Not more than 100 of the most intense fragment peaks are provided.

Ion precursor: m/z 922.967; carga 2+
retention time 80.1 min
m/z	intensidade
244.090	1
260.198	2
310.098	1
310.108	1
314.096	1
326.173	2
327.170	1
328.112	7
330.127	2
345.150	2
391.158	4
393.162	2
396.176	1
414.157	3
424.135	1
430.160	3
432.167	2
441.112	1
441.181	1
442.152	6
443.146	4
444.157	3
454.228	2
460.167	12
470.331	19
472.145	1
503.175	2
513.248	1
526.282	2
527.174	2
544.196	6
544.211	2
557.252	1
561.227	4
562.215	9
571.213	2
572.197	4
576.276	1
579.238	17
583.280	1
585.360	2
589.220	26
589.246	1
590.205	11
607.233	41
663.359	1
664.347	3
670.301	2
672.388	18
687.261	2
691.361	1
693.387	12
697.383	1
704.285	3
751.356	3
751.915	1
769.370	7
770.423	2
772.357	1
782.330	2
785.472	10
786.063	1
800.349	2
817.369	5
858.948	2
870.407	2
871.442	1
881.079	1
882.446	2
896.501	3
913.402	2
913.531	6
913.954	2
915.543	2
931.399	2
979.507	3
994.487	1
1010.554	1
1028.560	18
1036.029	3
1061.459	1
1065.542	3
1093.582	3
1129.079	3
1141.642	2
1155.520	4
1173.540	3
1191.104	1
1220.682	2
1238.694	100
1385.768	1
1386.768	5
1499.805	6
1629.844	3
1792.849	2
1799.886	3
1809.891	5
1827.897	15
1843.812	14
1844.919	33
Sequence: ESENFPIDQISDPLIK
Posterior probability: 0.99
Formula: C82H129N19O29 | Matched intensity: 69% | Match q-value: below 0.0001
Explained peaks: 244.090 = internal EN, 260.198 = y(2)+, 328.112 = b(3)-H2O+, 391.158 = internal ENF, 432.167 = a(4)+, 442.152 = b(4)-H2O+, 454.228 = internal PIDQ, 460.167 = b(4)+, 470.331 = y(4)+, 579.238 = a(5)+, 585.360 = y(5)+, 589.220 = b(5)-H2O+, 590.205 = b(5)-NH3+, 607.233 = b(5)+, 672.388 = y(6)+, 687.261 = b(6)-NH3+, 693.387 = y(12)++, 704.285 = b(6)+, 785.472 = y(7)+, 800.349 = b(7)-NH3+, 817.369 = b(7)+, 896.501 = y(8)-NH3+, 913.531 = y(8)+, 913.954 = precursor-H2O++, 1010.554 = y(9)-H2O+, 1028.560 = y(9)+, 1141.642 = y(10)+, 1155.520 = b(10)-H2O+, 1173.540 = b(10)+, 1220.682 = y(11)-H2O+, 1238.694 = y(11)+, 1385.768 = y(12)+, 1499.805 = y(13)+, 1844.919 = precursor+

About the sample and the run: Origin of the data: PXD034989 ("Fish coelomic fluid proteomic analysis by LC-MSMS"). The proteins underwent trypsin digestion. What were the spectra measured on? timsTOF Pro.